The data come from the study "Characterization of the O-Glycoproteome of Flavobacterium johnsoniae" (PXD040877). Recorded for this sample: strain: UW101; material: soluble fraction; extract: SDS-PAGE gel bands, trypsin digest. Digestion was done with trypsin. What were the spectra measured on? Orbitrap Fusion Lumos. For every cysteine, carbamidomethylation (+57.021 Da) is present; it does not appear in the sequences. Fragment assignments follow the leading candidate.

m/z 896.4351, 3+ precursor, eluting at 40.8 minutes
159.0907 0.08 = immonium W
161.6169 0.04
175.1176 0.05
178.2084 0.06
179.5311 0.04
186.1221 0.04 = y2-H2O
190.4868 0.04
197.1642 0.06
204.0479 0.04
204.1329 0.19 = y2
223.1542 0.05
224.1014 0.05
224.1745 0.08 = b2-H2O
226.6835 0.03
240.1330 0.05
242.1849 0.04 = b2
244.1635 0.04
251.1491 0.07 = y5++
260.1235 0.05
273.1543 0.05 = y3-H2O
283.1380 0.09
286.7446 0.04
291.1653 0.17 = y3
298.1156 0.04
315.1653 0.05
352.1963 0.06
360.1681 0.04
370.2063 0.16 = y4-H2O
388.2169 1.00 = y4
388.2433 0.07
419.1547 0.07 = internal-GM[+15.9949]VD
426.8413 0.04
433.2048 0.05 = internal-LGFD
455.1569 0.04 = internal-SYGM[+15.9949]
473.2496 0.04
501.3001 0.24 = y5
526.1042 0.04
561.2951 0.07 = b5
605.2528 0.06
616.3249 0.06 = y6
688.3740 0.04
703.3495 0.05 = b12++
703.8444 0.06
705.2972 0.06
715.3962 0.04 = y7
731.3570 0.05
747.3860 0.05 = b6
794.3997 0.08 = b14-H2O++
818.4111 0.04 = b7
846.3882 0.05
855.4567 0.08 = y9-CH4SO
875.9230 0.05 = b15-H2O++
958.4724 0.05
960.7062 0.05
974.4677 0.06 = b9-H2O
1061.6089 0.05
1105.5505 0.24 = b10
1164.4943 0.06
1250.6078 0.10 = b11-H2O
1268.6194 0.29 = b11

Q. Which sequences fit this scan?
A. KLGFDWASSLYHLSYGM[+15.9949]VDLPSGK (99%)

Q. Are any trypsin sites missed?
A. 1 skipped, after K1.